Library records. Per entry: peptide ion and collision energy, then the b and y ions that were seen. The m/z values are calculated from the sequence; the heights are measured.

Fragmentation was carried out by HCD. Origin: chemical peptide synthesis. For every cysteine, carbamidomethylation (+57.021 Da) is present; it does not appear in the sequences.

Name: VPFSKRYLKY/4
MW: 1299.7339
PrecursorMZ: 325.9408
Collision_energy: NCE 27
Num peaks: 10
182.081 28 y1
310.176 12 y2
368.878 2 y8+++
401.229 100 y9+++
435.763 2 y6++
479.279 32 y7++
552.814 76 y8++
742.425 2 y5
870.520 2 y6
957.552 3 y7

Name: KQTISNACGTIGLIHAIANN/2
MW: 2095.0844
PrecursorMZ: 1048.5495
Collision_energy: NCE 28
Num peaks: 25
133.061 10 y1
247.104 11 y2
257.161 11 b2
318.141 10 y3
358.208 14 b3
431.225 13 y4
471.293 13 b4
502.262 9 y5
558.325 9 b5
639.321 45 y6
672.367 6 b6
729.393 7 b14++
743.405 17 b7
752.405 19 y7
797.922 52 b15++
833.441 100 b16++
889.983 85 b17++
903.435 14 b8
922.510 19 y9
925.501 56 b18++
982.523 46 b19++
984.502 14 y19++
1174.589 19 b11
1344.694 17 b13
1457.778 15 b14

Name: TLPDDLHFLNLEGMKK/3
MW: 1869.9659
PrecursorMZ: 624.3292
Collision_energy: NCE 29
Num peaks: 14
147.113 14 y1
215.139 23 b2
463.270 6 y4
540.299 2 y9++
592.312 3 y5
608.829 6 y10++
665.371 2 y11++
722.884 7 y12++
780.398 12 y13++
819.439 8 y7
828.924 100 y14++
862.937 3 b15++
1079.592 10 y9
1216.651 8 y10

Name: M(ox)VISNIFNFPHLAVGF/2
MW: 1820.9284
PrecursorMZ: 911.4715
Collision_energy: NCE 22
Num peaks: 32
166.086 2 y1
223.108 7 y2
247.111 67 b2
322.176 9 y3
360.195 98 b3
393.213 4 y4
447.227 18 b4
506.297 2 y5
561.270 17 b5
643.356 6 y6
658.826 2 b11++
674.354 64 b6
715.368 7 b12++
731.878 2 y13++
740.409 70 y7
750.887 33 b13++
788.420 16 y14++
800.421 50 b14++
821.423 15 b7
828.932 15 b15++
887.477 45 y8
935.466 16 b8
1001.520 37 y9
1082.534 23 b9
1148.589 100 y10
1261.673 26 y11
1316.646 2 b11
1375.716 24 y12
1429.730 4 b12
1462.748 83 y13
1500.767 8 b13
1575.832 36 y14

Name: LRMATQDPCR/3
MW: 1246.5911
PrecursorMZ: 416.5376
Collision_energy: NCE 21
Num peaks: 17
175.119 5 y1
216.605 28 y3++
270.192 4 b2
274.118 6 y4++
287.163 7 b5++
335.150 5 y2
338.148 2 y5++
351.192 6 b6++
401.233 2 b3
408.705 15 b7++
432.202 100 y3
472.270 22 b4
547.229 42 y4
573.318 27 b5
675.288 10 y5
701.376 8 b6
816.403 11 b7

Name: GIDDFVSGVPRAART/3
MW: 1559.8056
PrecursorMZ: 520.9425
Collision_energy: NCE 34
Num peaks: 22
120.066 3 y1
171.113 23 b2
276.167 1 y2
286.140 6 b3
336.201 5 y6++
347.204 1 y3
385.735 2 y7++
401.167 3 b4
414.246 9 y8++
418.241 2 y4
457.762 39 y9++
507.296 43 y10++
548.235 1 b5
580.830 52 y11++
638.344 39 y12++
643.330 1 b13++
671.395 1 y6
695.857 100 y13++
770.463 1 y7
827.485 1 y8
914.517 1 y9
1013.585 1 y10

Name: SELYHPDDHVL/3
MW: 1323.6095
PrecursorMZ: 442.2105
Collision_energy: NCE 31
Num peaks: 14
132.102 35 y1
217.082 82 b2
231.170 20 y2
330.166 7 b3
348.172 7 y6++
416.701 34 y7++
483.256 7 y4
498.233 16 y8++
554.775 16 y9++
598.283 10 y5
630.288 6 b5
695.336 100 y6
832.395 14 y7
957.395 8 b8